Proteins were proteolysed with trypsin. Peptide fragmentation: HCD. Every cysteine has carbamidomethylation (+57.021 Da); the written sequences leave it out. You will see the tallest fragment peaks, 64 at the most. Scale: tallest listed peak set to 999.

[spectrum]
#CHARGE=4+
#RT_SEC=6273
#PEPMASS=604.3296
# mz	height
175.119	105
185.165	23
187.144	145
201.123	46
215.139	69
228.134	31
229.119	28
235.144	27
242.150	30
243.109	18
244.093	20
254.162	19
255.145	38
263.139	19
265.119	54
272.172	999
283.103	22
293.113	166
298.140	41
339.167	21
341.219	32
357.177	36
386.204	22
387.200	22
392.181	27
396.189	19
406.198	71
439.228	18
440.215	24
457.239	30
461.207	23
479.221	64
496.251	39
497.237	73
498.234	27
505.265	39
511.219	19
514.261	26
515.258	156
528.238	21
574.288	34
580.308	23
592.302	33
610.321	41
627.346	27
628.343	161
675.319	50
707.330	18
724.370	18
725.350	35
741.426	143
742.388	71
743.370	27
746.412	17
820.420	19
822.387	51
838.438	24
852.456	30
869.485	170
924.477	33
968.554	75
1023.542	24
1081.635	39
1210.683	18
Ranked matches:
* TLGNAGIDLSVYELVQLIQDPR [0.50]
* TLGNAGIDLSVYELVQIIQDPR [0.50]
These differ only by I and L, which have the same mass.
Precursor neutral mass: 2413.289 Da
Marked peaks under the best match: y_1 (175.119) | y_2 (272.172) | y_3 (387.200) | y_4 (515.258) | y_5 (628.343) | y_6 (741.426) | y_7 (869.485) | y_8 (968.554) | y_9 (1081.635) | y_10 (1210.683) | b_2 (215.139) | b_4 (386.204) | b_5 (457.239) | b_6 (514.261) | b_7 (627.346) | y_2-H2O (254.162) | y_2-NH3 (255.145) | y_4-NH3 (498.234) | y_7-NH3 (852.456) | b_5-H2O (439.228) | b_5-NH3 (440.215) | b_6-H2O (496.251) | b_6-NH3 (497.237) | b_7-NH3 (610.321) | b_8-H2O (724.370) | b_8-NH3 (725.350) | b_9-NH3 (838.438) | b_10-H2O (924.477) | b_11-H2O (1023.542) | a_2 (187.144) | int LS (201.123) | int VQ (228.134) | int ID (229.119) | int VY-CO (235.144) | int QL (242.150) | int GNA (243.109) | int QD (244.093) | int VY (263.139) | int YE-CO (265.119) | int YE (293.113) | int LVQ (341.219) | int IQD (357.177) | int VYE (392.181) | int YEL (406.198) | int VYEL (505.265)